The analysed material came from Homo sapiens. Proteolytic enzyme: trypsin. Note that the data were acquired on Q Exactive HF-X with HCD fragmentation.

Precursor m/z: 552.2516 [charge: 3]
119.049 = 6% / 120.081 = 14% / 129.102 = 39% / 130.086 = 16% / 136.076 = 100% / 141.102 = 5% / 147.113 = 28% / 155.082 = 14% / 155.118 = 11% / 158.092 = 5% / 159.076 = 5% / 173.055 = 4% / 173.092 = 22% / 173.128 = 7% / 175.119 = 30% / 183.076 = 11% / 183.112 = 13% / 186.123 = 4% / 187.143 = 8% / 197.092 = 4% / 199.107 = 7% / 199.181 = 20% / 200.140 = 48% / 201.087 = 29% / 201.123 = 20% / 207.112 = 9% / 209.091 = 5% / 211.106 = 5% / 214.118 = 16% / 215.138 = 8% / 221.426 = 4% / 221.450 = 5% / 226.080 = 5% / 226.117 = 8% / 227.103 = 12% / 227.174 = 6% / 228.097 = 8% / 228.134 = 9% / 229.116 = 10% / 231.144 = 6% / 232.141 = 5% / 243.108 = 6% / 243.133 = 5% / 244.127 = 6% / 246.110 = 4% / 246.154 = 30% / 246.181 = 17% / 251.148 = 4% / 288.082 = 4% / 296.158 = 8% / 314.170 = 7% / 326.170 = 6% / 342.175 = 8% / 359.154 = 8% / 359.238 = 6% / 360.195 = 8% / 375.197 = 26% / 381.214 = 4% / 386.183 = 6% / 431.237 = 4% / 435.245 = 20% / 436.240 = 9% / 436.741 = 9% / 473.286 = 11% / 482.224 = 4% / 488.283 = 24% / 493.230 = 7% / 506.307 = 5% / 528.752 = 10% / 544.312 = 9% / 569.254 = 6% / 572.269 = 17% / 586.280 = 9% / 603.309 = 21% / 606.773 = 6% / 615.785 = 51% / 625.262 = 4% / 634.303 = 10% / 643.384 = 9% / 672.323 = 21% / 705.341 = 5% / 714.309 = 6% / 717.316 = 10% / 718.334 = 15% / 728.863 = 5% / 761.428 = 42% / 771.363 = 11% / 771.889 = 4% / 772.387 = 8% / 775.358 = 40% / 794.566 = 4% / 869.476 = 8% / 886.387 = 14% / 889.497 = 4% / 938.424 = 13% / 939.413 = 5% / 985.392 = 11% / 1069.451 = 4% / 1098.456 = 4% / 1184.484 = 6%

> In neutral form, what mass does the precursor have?
By the relation M = (m/z − 1.00728) × 3, M is 1653.733 Da.

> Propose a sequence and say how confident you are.
1) NLDKDMYGDDLEAR	very high

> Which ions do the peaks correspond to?
immonium Y 136.08 | y1-NH3 158.09 | y1 175.12 | a2 200.14 | b2-NH3 211.11 | b2 228.13 | y2 246.15 | GDD internal 288.08 | DKD internal 359.15 | y3 375.20 | y4 488.28 | b5-NH3 569.25 | b5 586.28 | y5 603.31 | y12++ 714.31 | b6 717.32 | y6 718.33 | y7 775.36 | y8 938.42 | y9 1069.45 | y10 1184.48
Another precursor seems to contribute: EALLSSAVDHGSDEVK [z=3] - y1 147.11 | b2 201.09 | y2 246.18 | b3 314.17 | y6 634.30 | y7 771.36 | y8 886.39